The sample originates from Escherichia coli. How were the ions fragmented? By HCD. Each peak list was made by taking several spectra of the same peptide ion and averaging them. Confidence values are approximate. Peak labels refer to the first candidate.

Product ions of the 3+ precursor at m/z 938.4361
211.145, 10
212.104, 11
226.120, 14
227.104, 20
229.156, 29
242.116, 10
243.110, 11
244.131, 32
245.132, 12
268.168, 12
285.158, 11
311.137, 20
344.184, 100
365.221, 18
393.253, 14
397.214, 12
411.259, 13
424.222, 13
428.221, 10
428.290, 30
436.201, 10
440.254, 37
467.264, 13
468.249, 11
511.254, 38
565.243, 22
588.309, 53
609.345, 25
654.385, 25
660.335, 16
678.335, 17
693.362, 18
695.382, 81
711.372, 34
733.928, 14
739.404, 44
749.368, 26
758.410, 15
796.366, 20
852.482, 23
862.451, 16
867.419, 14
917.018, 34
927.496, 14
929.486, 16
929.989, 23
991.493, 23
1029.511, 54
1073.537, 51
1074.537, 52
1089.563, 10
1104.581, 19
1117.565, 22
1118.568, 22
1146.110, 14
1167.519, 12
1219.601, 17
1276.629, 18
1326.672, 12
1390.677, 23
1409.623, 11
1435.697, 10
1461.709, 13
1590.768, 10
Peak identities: 749.368: y6 | 991.493: y8 | 1390.677: y12 | 565.243: y4 | 1104.581: y9 | 1276.629: y11 | 1219.601: y10 | 678.335: y5 | 862.451: y7 | 927.496: y8-CH4SO | 1461.709: y13 | 1326.672: y12-CH4SO | 436.201: y3 | 1590.768: y14
Top candidate: AGMM(+15.99)DC(+57.02)KKALTEANGDIELAIENM(+15.99)R
How sure: weak, 60%
Alternative assignments: AGM(+15.99)MDC(+57.02)KKALTEANGDIELAIENM(+15.99)R - very weak, 35%
Localization is not certain.